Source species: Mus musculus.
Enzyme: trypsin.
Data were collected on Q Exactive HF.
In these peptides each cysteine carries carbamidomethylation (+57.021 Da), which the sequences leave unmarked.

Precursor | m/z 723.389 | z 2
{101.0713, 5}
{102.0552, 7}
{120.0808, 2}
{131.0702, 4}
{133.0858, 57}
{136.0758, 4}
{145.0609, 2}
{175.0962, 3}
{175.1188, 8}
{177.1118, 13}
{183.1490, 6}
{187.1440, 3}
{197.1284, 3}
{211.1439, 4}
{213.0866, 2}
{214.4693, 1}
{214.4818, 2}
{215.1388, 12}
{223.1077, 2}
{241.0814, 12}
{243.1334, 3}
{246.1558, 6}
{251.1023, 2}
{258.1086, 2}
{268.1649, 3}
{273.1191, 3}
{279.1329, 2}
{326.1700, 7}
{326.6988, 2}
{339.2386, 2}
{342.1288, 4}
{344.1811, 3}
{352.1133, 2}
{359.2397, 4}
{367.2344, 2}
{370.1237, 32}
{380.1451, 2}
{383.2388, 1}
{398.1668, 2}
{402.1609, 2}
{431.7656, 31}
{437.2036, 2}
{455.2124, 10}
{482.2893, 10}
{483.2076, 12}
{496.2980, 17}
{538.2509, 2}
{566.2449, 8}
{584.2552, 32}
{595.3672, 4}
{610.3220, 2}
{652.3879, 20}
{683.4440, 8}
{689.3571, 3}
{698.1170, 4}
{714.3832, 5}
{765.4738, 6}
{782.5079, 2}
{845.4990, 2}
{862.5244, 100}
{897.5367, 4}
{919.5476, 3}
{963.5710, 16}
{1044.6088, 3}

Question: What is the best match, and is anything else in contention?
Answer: (pyro)-QEELTPLGVHLAR (high, 99%)

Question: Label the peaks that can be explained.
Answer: 101.0713 [Imm-Q]; 102.0552 [Imm-E]; 175.1188 [y(1)]; 183.1490 [PL-CO internal]; 187.1440 [LT-CO internal]; 197.1284 [LT-H2O internal]; 211.1439 [PL internal]; 213.0866 [a(2)]; 215.1388 [LT internal]; 241.0814 [b(2)]; 243.1334 [EL internal]; 246.1558 [y(2)]; 268.1649 [PLG internal]; 326.1700 [ELT-H2O internal]; 326.6988 [y(6)(2+)]; 342.1288 [a(3)]; 344.1811 [ELT internal]; 352.1133 [b(3)-H2O]; 359.2397 [y(3)]; 367.2344 [PLGV internal]; 370.1237 [b(3)]; 383.2388 [y(7)(2+)]; 431.7656 [y(8)(2+)]; 455.2124 [a(4)]; 482.2893 [y(9)(2+)]; 483.2076 [b(4)]; 496.2980 [y(4)]; 566.2449 [b(5)-H2O]; 584.2552 [b(5)]; 595.3672 [y(5)]; 652.3879 [y(6)]; 714.3832 [precursor-H2O(2+)]; 765.4738 [y(7)]; 845.4990 [y(8)-NH3]; 862.5244 [y(8)]; 963.5710 [y(9)]

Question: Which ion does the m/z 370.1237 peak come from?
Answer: What appears at m/z 370.1237 is b(3), namely the first 3 residues (QEE), charge 1+.

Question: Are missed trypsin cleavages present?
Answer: No missed sites.